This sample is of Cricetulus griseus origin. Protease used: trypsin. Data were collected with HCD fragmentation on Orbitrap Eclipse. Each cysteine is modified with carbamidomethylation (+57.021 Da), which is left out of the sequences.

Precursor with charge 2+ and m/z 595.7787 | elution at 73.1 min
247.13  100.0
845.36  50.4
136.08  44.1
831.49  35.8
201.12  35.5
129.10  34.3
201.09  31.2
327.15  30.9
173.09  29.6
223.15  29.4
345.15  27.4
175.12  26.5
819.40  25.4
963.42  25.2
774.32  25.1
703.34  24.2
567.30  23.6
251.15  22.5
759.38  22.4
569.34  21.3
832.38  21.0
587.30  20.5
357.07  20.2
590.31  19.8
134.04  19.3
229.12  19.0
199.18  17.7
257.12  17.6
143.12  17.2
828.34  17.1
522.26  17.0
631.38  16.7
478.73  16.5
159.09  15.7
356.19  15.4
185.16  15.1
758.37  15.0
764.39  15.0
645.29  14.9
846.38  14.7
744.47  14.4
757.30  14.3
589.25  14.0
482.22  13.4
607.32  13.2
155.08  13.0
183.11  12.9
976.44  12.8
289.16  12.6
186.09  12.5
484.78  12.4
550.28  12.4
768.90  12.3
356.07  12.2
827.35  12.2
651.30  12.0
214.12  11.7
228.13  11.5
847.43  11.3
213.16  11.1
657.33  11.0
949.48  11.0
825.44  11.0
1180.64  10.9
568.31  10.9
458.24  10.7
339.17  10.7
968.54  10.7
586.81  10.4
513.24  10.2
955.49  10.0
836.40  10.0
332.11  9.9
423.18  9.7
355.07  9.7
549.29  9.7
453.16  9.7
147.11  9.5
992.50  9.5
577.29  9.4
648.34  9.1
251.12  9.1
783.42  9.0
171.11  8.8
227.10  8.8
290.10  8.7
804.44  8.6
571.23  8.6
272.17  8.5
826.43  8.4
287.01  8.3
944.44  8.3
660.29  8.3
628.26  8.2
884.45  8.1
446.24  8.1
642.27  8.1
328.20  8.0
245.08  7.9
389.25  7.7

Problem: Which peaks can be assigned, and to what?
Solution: 134.04 y1+, 247.13 y2+, 201.09 b2+, 589.25 b6+, 660.29 b7+, 774.32 b8+, 845.36 b9+, 944.44 b10+, 229.12 y2-H2O+, 571.23 b6-H2O+, 642.27 b7-H2O+, 757.30 b8-NH3+, 827.35 b9-H2O+, 828.34 b9-NH3+, 173.09 a2+, 257.12 int ANA, 290.10 int SSD, 356.19 int VANA

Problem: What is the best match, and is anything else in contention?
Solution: AESSDVANAVLD 99%

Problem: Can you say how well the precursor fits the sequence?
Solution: Calculation gives m/z 595.7804, hence an error of -2.9 ppm.

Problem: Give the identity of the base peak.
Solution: m/z 247.13: y2+, the last 2 residues (LD), charge 1+.

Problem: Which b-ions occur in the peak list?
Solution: b2, b6, b7, b8, b9 and b10.

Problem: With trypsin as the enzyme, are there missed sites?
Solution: No.